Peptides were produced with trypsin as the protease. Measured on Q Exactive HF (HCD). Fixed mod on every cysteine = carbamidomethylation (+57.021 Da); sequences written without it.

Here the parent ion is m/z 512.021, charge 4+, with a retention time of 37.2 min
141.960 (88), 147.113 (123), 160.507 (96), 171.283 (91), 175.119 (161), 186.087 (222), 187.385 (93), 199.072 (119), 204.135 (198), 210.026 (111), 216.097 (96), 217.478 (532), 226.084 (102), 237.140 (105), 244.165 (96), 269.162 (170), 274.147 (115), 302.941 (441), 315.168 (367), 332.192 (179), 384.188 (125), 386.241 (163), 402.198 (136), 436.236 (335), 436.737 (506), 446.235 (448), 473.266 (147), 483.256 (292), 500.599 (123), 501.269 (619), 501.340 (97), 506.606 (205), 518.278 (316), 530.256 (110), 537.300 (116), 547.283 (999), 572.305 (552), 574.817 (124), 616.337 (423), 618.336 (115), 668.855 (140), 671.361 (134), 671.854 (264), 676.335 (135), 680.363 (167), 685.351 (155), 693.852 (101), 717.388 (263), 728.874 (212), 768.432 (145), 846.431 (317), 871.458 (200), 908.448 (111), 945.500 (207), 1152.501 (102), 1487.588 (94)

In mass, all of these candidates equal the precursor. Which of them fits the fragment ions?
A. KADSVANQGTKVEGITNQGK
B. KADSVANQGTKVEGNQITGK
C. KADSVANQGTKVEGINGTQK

Option A: KADSVANQGTKVEGITNQGK.

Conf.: confident
Explained peaks: 547.28 y(5); 501.27 b(5); 572.31 b(6); 446.24 y(4); 616.34 y(12)²⁺; 315.17 b(3); 846.43 y(8); 483.26 b(5)-H2O; 671.85 y(13)-NH3²⁺; 717.39 y(7); 186.09 int(AN); 728.87 y(14)-NH3²⁺; 945.50 y(9); 204.14 y(2); 332.19 y(3); 680.36 y(13)²⁺; 386.24 int(GTKV); 402.20 b(4); 671.36 y(13)-H2O²⁺; 384.19 b(4)-H2O; 147.11 y(1); 537.30 y(10)²⁺; 274.15 y(5)²⁺; 530.26 y(5)-NH3; 216.10 int(TN)